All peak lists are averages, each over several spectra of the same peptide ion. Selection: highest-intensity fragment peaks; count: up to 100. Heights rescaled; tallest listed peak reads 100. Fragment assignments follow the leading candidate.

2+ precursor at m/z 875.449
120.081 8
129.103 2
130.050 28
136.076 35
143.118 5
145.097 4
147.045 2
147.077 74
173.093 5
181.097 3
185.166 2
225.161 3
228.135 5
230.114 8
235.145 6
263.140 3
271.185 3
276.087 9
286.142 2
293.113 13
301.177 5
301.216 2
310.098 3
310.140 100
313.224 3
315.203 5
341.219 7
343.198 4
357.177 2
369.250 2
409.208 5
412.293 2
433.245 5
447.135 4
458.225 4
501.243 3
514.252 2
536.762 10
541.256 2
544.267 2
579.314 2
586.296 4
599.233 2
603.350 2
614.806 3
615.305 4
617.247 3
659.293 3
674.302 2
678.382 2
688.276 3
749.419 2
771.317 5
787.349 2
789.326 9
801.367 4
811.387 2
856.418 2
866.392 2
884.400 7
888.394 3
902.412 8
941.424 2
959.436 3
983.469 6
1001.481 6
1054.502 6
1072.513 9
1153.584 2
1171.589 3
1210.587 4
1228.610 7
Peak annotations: 147.077 [y1] | 310.140 [y2] | 409.208 [y3] | 579.314 [y5] | 678.382 [y6] | 749.419 [y7] | 173.093 [b2] | 230.114 [b3] | 343.198 [b4] | 458.225 [b5] | 674.302 [b7] | 789.326 [b8] | 902.412 [b9] | 1001.481 [b10] | 1072.513 [b11] | 1171.589 [b12] | 1228.610 [b13] | 130.050 [y1-NH3] | 293.113 [y2-NH3] | 771.317 [b8-H2O] | 884.400 [b9-H2O] | 983.469 [b10-H2O] | 1054.502 [b11-H2O] | 1153.584 [b12-H2O] | 1210.587 [b13-H2O] | 145.097 [a2] | 315.203 [a4] | 228.135 [int AVG] | 235.145 [int VY-CO] | 263.140 [int VY] | 286.142 [int GID] | 341.219 [int AVGL] | 357.177 [int AGID] | 369.250 [int VGLV] | 433.245 [int GLVY] | 447.135 [int DTDD] | 136.076 [Imm-Y]
Sequence: TAGIDTDDIVAVGLVYQ, probability 99%
Matched intensity: 78%
Bonds covered: 14 of 16

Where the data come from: The sample was prepared from Escherichia coli. Fragment ions were generated by HCD.